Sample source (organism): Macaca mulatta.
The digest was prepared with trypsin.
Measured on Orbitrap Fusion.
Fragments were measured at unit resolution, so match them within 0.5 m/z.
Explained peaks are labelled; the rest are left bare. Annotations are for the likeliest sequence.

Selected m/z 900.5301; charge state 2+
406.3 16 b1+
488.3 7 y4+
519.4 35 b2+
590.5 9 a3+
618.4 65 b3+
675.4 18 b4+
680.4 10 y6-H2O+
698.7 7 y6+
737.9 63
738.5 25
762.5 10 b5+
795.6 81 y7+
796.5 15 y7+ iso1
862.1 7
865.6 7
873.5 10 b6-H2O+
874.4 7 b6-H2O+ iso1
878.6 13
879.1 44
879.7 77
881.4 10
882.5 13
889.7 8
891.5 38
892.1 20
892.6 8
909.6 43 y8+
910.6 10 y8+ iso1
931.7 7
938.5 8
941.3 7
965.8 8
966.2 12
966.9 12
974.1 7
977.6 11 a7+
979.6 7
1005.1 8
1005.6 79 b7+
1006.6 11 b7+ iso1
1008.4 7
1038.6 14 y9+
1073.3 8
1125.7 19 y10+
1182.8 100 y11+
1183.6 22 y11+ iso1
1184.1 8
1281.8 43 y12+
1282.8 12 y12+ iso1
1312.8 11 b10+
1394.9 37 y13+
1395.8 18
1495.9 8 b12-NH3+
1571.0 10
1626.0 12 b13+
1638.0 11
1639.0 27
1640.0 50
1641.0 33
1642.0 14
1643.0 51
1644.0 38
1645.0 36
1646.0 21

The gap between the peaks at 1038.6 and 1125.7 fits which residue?
Spacing 87.1 -> serine (S), residue mass 87.0.

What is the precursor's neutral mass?
Subtract 1.00728 from the m/z and multiply the result by 2: 1799.046 Da.

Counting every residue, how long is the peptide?
14 amino acid residues.

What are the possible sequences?
[TMTpro]-TLVGSENPPLTVIR (99%)